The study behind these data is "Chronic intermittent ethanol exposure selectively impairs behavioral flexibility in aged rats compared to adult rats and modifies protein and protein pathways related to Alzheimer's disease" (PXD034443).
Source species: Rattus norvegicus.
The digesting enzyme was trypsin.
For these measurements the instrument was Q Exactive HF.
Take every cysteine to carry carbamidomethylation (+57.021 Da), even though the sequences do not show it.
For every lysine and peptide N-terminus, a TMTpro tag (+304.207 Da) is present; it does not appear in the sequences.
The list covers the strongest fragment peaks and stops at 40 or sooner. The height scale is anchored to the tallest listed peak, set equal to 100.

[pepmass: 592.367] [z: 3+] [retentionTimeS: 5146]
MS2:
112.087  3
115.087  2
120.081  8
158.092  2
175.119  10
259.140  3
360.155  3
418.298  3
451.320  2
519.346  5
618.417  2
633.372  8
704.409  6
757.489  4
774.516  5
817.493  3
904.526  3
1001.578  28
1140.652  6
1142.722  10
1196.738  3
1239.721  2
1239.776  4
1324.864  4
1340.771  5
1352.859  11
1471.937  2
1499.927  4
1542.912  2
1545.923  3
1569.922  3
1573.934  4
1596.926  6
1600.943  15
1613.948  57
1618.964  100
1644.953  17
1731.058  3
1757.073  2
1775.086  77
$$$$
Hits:
* LTVRPSLAPLFTR, probability 99%
Chemical formula: C76[13C]7H140N20[15N]2O20
Calculated monoisotopic mass: 1774.0790 Da
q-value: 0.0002
Protein: Striated muscle-specific serine/threonine-protein kinase (Speg, Q63638)
Location: 1061-1073
Neutral mass: 1774.079 Da
Residues the ladder does not order: none
Peak identities:
y1 175.119
y5 633.372
y6 704.409
y7 817.493
y8 904.526
y9 1001.578
b1 418.298
b2 519.346
b3 618.417
b4 774.516
b8 1142.722
b9 1239.776
b10 1352.859
b11 1499.927
y1-NH3 158.092
y2-NH3 259.140
y10-NH3 1140.652
y11-NH3 1239.721
y12-NH3 1340.771
b4-NH3 757.489
a10 1324.864
a11 1471.937
precursor 1775.086
imm(R-NH3) 112.087
imm(F) 120.081